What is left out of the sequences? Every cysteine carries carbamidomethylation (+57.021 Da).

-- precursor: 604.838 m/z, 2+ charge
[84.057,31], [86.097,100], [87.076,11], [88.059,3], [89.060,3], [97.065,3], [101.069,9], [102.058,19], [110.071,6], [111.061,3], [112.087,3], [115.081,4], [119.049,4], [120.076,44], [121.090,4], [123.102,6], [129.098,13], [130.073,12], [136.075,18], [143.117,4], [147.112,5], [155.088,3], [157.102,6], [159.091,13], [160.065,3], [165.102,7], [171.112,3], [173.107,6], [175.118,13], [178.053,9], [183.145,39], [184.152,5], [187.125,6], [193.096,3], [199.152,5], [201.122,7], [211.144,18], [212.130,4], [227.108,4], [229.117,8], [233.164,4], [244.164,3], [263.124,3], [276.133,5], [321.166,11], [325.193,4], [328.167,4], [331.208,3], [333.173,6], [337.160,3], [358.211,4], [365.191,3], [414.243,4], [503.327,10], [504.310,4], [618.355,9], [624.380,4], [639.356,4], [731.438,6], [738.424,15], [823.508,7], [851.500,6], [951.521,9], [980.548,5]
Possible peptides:
* EKGYIDLSKR	95%
Chemical formula: C53H89N15O17; Bond coverage: 5 of 9; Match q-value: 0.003; Neutral mass: 1207.661 Da
Peaks accounted for: [(175.118, "y1+ +R"), (503.327, "y4+ +LSK"), (618.355, "y5+ +D"), (731.438, "y6+ +I"), (951.521, "y8+ +GY"), (86.097, "imm L/I"), (112.087, "imm R-NH3"), (136.075, "imm Y")]

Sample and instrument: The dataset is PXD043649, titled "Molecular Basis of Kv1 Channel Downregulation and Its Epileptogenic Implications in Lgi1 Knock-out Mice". Source species: Mus musculus. Sample details: extract: anti-Kv1.2 immunoprecipitate (CHAPS-solubilised). Proteolysis was carried out with trypsin. Instrument | Q Exactive.